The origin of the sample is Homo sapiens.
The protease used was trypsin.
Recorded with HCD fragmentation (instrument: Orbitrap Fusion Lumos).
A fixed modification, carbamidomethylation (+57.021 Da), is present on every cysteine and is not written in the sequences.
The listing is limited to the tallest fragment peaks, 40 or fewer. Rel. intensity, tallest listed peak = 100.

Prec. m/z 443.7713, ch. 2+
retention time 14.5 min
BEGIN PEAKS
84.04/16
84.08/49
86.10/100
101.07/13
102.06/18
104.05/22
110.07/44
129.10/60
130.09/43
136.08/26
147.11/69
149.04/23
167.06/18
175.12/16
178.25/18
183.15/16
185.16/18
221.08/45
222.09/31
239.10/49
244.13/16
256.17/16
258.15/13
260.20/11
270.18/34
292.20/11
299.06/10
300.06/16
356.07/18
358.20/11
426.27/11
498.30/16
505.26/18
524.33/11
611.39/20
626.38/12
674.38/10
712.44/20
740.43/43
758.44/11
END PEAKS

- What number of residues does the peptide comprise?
  7 residues.

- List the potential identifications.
  LVRELEK
Estimated confidence: 98%

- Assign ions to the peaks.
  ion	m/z
immonium E-H2O	84.04
immonium K-NH3	84.08
immonium L/I	86.10
immonium E	102.06
y1-H2O	129.10
y1-NH3	130.09
y1	147.11
a2	185.16
y2-H2O	258.15
b4	498.30
b5	611.39
y5	674.38
a6	712.44
b6	740.43

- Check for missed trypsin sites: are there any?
  1, after R3.

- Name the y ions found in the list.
  y1 and y5.